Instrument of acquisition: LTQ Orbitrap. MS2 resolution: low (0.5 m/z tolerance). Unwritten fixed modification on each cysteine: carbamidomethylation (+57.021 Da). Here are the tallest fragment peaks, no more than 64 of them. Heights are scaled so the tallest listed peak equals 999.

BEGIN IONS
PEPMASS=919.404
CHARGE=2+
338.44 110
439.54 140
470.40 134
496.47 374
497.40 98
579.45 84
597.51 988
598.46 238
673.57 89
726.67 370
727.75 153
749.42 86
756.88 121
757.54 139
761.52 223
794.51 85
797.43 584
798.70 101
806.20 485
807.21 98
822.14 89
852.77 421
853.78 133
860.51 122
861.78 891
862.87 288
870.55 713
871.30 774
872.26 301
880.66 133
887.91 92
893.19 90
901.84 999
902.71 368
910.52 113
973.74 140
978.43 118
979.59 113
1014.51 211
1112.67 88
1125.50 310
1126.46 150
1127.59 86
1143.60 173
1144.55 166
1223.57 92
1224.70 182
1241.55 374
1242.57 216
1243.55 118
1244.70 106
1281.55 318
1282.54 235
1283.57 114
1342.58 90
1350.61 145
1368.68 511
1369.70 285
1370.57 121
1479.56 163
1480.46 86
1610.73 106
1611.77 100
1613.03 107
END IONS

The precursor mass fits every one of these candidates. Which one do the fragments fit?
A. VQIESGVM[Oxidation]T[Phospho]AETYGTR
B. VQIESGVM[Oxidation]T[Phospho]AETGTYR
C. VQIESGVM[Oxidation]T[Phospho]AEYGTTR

B

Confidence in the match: 99%
Fragment matches: 338.44 [y(2)] | 439.54 [y(3)] | 470.40 [b(4)] | 496.47 [y(4)] | 497.40 [y(4) iso1] | 579.45 [y(5)-H2O] | 597.51 [y(5)] | 598.46 [y(5) iso1] | 726.67 [y(6)] | 727.75 [y(6) iso1] | 749.42 [y(13)(2+)] | 797.43 [y(7)] | 806.20 [y(14)(2+)] | 860.51 [b(8)] | 870.55 [p-H3PO4(2+)] | 880.66 [y(8)-H3PO4] | 910.52 [p-H2O(2+)] | 978.43 [y(8)] | 1014.51 [b(10)-H3PO4] | 1112.67 [b(10)] | 1125.50 [y(9)] | 1126.46 [y(9) iso1] | 1143.60 [b(11)-H3PO4] | 1223.57 [b(11)-H2O] | 1224.70 [y(10)] | 1241.55 [b(11)] | 1242.57 [b(11) iso1] | 1281.55 [y(11)] | 1282.54 [y(11) iso1] | 1342.58 [b(12)] | 1350.61 [y(12)-H2O] | 1368.68 [y(12)] | 1369.70 [y(12) iso1] | 1610.73 [y(14)] | 1611.77 [y(14) iso1]